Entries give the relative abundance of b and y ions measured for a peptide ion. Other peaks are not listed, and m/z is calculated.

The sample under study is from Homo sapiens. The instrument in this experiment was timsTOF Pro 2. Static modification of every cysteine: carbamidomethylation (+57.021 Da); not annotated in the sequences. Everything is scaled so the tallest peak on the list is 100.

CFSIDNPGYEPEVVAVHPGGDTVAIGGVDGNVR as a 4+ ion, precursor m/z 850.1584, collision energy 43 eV
308.106	49	b2
395.138	40	b3
445.252	23	y4
508.222	36	b4
560.279	30	y5
623.249	35	b5
659.347	22	y6
665.341	20	y14²⁺
716.369	100	y7
737.292	98	b6
742.379	38	y16²⁺
773.390	100	y8
810.908	18	y17²⁺
834.345	14	b7
886.474	30	y9
891.367	7	b8
945.495	34	y20²⁺
957.511	21	y10
1054.430	28	b9
1056.580	47	y11
1059.551	34	y22²⁺
1108.077	86	y23²⁺
1157.627	8	y12
1183.472	32	b10
1329.676	14	y14
1483.750	7	y16

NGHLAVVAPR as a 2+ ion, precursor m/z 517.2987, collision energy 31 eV
272.172	23	y2
309.131	19	b3
442.277	18	y4
541.346	39	y5
612.383	60	y6
725.467	100	y7
762.426	13	b8
862.526	17	y8

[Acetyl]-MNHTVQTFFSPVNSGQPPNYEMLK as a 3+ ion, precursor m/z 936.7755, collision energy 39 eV
391.237	4	y3
425.160	14	b3
427.695	21	b7²⁺
447.723	19	y7²⁺
496.250	74	y8²⁺
501.229	25	b8²⁺
520.280	15	y4
526.208	16	b4
560.279	15	y9²⁺
574.763	13	b9²⁺
618.279	32	b10²⁺
625.276	35	b5
632.306	51	y11²⁺
666.806	7	b11²⁺
683.343	7	y5
689.327	19	y12²⁺
716.340	16	b12²⁺
753.335	24	b6
787.388	51	y14²⁺
797.386	10	y6
816.877	25	b14²⁺
830.904	15	y15²⁺
845.388	7	b15²⁺
854.383	19	b7
894.439	7	y7
904.438	15	y16²⁺
909.417	17	b16²⁺
957.944	24	b17²⁺
977.972	31	y17²⁺
991.492	100	y8
1001.451	8	b8
1006.470	11	b18²⁺
1028.496	8	y18²⁺
1063.492	11	b19²⁺
1119.550	14	y9
1148.519	24	b9
1176.572	34	y10
1209.545	10	b21²⁺
1235.551	17	b10
1263.604	13	y11
1331.607	8	b23²⁺
1377.647	6	y12
1431.673	11	b12
1545.715	5	b13
1573.768	15	y14
1660.800	3	y15
1689.769	12	b15

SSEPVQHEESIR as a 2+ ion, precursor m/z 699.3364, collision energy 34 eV
500.235	46	b5
504.278	100	y4
628.294	63	b6
633.320	54	y5
765.353	46	b7
770.379	71	y6
898.438	43	y7
997.506	46	y8
1094.559	51	y9